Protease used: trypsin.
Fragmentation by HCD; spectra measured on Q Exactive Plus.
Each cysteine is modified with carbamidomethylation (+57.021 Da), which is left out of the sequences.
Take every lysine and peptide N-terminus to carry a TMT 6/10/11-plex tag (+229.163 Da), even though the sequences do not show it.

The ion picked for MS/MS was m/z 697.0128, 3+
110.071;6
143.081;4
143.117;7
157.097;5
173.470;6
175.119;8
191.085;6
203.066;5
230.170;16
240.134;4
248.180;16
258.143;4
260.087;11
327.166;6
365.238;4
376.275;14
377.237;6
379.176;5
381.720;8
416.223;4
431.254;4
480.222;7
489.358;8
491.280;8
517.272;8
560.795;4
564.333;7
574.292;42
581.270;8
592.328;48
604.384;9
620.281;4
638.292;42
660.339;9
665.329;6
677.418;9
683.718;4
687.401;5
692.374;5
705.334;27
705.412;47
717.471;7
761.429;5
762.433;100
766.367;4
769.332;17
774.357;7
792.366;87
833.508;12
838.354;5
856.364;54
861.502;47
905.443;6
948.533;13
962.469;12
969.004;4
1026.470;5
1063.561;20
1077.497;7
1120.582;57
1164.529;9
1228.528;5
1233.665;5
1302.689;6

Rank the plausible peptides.
FNTIGVSDGISMGTTGM[Oxidation]R
Confidence: very high, 99%

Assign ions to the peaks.
762.433 = b(5) | 792.366 = y(8)-CH4SO | 1120.582 = b(9) | 856.364 = y(8) | 592.328 = b(3) | 705.412 = b(4) | 861.502 = b(6) | 638.292 = y(6) | 574.292 = y(6)-CH4SO | 705.334 = y(7)-CH4SO | 1063.561 = b(8) | 769.332 = y(7) | 230.170 = intact tag | 948.533 = b(7) | 962.469 = y(10)-CH4SO | 833.508 = a(6) | 260.087 = SDG internal | 1164.529 = y(12)-CH4SO | 677.418 = a(4) | 581.270 = y(5) | 175.119 = y(1) | 491.280 = b(2) | 517.272 = y(5)-CH4SO | 564.333 = a(3) | 480.222 = y(4) | 1077.497 = y(11)-CH4SO | 1302.689 = b(11)-H2O | 377.237 = b(1) | 379.176 = y(3) | 203.066 = SD internal | 1233.665 = b(10) | 687.401 = b(4)-H2O | 838.354 = y(8)-H2O | 1026.470 = y(10) | 1228.528 = y(12) | 157.097 = GV internal | 240.134 = GIS-H2O internal | 416.223 = y(4)-CH4SO | 258.143 = GIS internal | 620.281 = y(6)-H2O

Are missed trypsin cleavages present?
No, none.

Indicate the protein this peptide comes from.
dihydroxy-acid dehydratase (CTHT_0068400, G0SH22, Chaetomium thermophilum), residues 114 to 131.